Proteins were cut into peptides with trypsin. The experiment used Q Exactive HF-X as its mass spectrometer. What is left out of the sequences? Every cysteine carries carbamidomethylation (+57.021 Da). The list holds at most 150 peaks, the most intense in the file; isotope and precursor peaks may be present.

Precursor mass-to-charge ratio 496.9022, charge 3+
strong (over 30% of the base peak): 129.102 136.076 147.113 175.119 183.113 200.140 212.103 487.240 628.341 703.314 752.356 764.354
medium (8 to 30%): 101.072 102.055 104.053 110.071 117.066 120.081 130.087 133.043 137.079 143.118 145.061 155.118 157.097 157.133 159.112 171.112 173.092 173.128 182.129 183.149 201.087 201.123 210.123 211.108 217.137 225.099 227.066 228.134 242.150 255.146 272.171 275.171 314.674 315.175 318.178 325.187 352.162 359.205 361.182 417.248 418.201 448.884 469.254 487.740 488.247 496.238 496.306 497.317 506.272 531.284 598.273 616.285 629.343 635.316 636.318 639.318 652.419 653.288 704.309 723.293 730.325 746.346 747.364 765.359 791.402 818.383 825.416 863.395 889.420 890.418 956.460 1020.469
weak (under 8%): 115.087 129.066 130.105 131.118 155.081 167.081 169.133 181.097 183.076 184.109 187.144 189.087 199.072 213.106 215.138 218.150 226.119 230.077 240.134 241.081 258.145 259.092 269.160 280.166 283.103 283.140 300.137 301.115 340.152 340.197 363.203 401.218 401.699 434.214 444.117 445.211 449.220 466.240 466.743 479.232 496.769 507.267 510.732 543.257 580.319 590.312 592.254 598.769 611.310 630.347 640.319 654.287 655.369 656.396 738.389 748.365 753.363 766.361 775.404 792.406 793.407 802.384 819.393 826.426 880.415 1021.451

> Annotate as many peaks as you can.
{"147.113": "y1 +K", "218.150": "y2 +A", "275.171": "y3 +G", "469.254": "y5 +GH", "616.285": "y6 +M[+15.9949]", "703.314": "y7 +S", "352.162": "y7^2+", "802.384": "y8 +V", "401.699": "y8^2+", "889.420": "y9 +S", "445.211": "y9^2+", "1020.469": "y10 +M", "510.732": "y10^2+", "448.884": "y13^3+ +PNI", "145.061": "b2 +GS", "129.102": "y1-H2O", "130.087": "y1-NH3", "200.140": "y2-H2O", "201.123": "y2-NH3", "258.145": "y3-NH3", "300.137": "y6-NH3^2+", "639.318": "y7-CH4SO", "738.389": "y8-CH4SO", "825.416": "y9-CH4SO", "956.460": "y10-CH4SO", "117.066": "a2", "104.053": "imm M", "110.071": "imm H", "130.105": "y1-H2O M+1", "449.220": "y13^3+ M+1", "640.319": "y7-CH4SO M+1", "826.426": "y9-CH4SO M+1", "890.418": "y9 M+1"}

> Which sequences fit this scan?
1. GSPNIMSVSM[+15.9949]GHGAK | 99%